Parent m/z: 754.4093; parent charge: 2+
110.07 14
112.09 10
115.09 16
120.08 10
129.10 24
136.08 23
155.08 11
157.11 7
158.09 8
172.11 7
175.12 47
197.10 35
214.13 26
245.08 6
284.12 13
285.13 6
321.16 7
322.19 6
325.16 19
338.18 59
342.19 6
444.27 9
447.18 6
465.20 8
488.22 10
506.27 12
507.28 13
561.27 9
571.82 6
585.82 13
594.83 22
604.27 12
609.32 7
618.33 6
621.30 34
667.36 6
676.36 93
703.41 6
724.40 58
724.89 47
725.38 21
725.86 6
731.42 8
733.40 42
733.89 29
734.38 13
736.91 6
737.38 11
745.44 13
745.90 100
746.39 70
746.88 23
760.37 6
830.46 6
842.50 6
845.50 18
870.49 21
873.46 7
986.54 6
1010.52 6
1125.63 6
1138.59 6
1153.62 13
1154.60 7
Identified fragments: 112.09 is Imm-R-NH3, 136.08 is Imm-Y, 155.08 is internal PG, 157.11 is y1-H2O, 158.09 is y1-NH3, 175.12 is y1, 197.10 is b2-NH3, 214.13 is b2, 284.12 is internal PGE, 321.16 is y2-NH3, 325.16 is b3-NH3, 338.18 is y2, 342.19 is b3, 444.27 is b7++, 447.18 is internal PGEY, 488.22 is b4-NH3, 585.82 is b10++, 604.27 is y5-NH3, 618.33 is b5, 621.30 is y5, 667.36 is b11++, 731.42 is b6, 745.90 is prec-NH3++, 760.37 is y6-NH3, 870.49 is b7-NH3, 873.46 is y7-NH3, 986.54 is y8-NH3, 1153.62 is b10-NH3
First choice: GRQYLLRPGEYR (0.99)
Formula: C67H106N22O18
Theoretical neutral mass: 1506.8055 Da
Precursor mass error: -1.0 ppm
Bond coverage: 7 of 11
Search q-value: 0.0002
Observed mass: 1506.804 Da
Order taken from the database: G1-R2, Y4-L5, P8-E10

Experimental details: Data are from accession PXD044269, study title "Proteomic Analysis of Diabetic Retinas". The sample under study is from Mus musculus. The study asks how diabetes changes the retinal proteome and O-glycoproteome in mice. Retinas from streptozotocin-induced diabetic and vehicle-treated control mice were taken 12 weeks after injection and analysed by global GeLC-MS/MS proteomics, with a separate O-glycan enriched workflow. Conditions of this sample: strain: C57BL/6J; material: retina; extract: global proteome (no glycan enrichment). Digestion enzyme: trypsin. Spectra were acquired by HCD fragmentation; the instrument was LTQ Orbitrap Velos.